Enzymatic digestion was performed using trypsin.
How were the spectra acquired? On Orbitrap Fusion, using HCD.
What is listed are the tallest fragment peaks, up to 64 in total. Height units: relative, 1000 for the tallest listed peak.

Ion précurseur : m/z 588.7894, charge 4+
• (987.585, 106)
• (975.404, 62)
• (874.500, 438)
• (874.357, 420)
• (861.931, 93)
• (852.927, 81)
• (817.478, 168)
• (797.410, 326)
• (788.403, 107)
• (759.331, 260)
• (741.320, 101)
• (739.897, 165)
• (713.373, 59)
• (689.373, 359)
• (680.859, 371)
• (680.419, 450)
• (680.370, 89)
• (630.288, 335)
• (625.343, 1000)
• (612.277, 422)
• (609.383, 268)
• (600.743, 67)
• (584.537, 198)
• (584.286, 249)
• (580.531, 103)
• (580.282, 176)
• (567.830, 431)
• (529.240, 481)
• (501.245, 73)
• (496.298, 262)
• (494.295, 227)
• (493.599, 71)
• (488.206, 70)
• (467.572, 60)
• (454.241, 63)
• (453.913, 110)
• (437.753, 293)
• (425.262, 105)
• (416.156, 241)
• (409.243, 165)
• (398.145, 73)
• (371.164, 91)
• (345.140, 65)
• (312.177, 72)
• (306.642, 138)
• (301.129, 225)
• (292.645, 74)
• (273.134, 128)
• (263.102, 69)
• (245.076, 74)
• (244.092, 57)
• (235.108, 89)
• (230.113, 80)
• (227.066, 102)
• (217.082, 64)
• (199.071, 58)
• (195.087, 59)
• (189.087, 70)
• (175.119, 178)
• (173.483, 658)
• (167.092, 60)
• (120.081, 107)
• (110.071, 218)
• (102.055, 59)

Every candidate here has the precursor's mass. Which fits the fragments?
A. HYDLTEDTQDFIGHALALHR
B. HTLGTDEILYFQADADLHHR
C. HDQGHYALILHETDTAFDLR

Option A, HYDLTEDTQDFIGHALALHR. The matched b and y ions number 27 for A, 2 for B and 1 for C.

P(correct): 99%
Fragment ions: imm(E) at 102.055 | imm(H) at 110.071 | imm(F) at 120.081 | internal GH-CO at 167.092 | y1 at 175.119 | internal DT-CO at 189.087 | internal GH at 195.087 | internal DT-H2O at 199.071 | internal DT at 217.082 | internal ED-H2O at 227.066 | internal TQ at 230.113 | internal DF-CO at 235.108 | internal QD at 244.092 | internal ED at 245.076 | internal DF at 263.102 | a2 at 273.134 | b2 at 301.129 | b5-H2O²⁺ at 306.642 | y2 at 312.177 | internal DTQ at 345.140 | b6-H2O²⁺ at 371.164 | b3-H2O at 398.145 | y7²⁺ at 409.243 | b3 at 416.156 | y3 at 425.262 | y8²⁺ at 437.753 | b8²⁺ at 488.206 | y13³⁺ at 493.599 | y9²⁺ at 494.295 | y4 at 496.298 | a4 at 501.245 | b4 at 529.240 | y10²⁺ at 567.830 | precursor-H2O⁴⁺ at 584.286 | precursor-NH3⁴⁺ at 584.537 | b10-H2O²⁺ at 600.743 | y5 at 609.383 | b5-H2O at 612.277 | y11²⁺ at 625.343 | b5 at 630.288 | y12-H2O²⁺ at 680.370 | y6 at 680.419 | y12-NH3²⁺ at 680.859 | y12²⁺ at 689.373 | y13²⁺ at 739.897 | b6-H2O at 741.320 | b6 at 759.331 | y14-H2O²⁺ at 788.403 | y14²⁺ at 797.410 | y7 at 817.478 | y15-H2O²⁺ at 852.927 | y15²⁺ at 861.931 | b7 at 874.357 | y8 at 874.500 | b8 at 975.404 | y9 at 987.585